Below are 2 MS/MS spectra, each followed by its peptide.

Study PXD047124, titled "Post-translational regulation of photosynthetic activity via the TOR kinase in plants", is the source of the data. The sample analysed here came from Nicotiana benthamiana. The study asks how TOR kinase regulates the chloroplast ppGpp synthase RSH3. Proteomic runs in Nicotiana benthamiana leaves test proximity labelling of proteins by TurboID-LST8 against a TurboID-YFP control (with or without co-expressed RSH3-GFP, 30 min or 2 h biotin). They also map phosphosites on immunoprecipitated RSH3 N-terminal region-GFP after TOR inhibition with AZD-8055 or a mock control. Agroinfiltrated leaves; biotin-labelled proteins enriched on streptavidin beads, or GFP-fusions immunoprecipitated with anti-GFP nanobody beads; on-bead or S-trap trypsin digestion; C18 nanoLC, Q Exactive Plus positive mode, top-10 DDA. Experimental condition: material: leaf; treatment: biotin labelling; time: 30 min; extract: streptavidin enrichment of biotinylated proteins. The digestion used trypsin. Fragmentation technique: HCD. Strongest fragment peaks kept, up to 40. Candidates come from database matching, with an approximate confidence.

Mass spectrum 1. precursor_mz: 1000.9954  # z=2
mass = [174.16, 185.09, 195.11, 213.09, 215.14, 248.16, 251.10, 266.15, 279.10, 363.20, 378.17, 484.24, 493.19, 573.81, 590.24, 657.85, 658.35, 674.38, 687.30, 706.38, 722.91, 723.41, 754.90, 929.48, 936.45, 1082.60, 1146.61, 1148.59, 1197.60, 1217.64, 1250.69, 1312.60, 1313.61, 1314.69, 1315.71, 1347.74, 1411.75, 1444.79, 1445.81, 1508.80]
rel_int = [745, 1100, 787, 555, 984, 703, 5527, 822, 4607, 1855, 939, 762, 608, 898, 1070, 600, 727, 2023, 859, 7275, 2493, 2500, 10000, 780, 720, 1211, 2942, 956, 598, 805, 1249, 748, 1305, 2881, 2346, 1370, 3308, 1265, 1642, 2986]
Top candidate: DYVDPPPAPLLDM[Oxidation]AELTK [99%]
Elemental formula: C90H141N19O30S; Calculated mass: 1999.9812 Da; Matched intensity: 87%
Annotation: internal DP-CO (185.09), internal PP (195.11), internal DP (213.09), internal LT (215.14), y2 (248.16), a2 (251.10), internal PPA (266.15), b2 (279.10), internal PPPA (363.20), b3 (378.17), b4 (493.19), y10^2 (573.81), b5 (590.24), y12^2 (657.85), y12^2 isotope (658.35), y13-CH4SO^2 (674.38), b6 (687.30), y13^2 (706.38), y14-CH4SO^2 (722.91), y14-CH4SO^2 isotope (723.41), y14^2 (754.90), y10 (1146.61), y11 (1217.64), y12-CH4SO (1250.69), y12 (1314.69), y13-CH4SO (1347.74), y13 (1411.75), y14-CH4SO (1444.79), y14-CH4SO isotope (1445.81), y14 (1508.80)

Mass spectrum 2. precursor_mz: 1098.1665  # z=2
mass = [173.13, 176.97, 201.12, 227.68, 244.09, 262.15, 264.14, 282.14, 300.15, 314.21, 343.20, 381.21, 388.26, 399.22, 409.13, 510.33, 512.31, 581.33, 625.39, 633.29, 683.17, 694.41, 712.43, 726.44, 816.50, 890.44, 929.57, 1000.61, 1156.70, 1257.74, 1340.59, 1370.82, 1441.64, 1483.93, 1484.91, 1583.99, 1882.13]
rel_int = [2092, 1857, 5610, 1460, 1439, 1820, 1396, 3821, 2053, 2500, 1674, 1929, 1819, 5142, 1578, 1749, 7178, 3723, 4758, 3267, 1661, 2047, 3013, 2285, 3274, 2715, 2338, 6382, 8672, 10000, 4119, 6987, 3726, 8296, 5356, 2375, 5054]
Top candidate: SLIPTTVLITGVAILESVGIAK [99%]
Elemental formula: C101H179N23O30; Calculated mass: 2194.3188 Da; Matched intensity: 67%
Annotation: a2 (173.13), b2 (201.12), internal PTT-H2O (282.14), internal PTT (300.15), b3 (314.21), y4 (388.26), internal PTTV (399.22), b5 (512.31), internal PTTVLI (625.39), b7-H2O (694.41), b7 (712.43), y8 (816.50), y9 (929.57), y10 (1000.61), y12 (1156.70), y13 (1257.74), y14 (1370.82), y15 (1483.93), y19 (1882.13)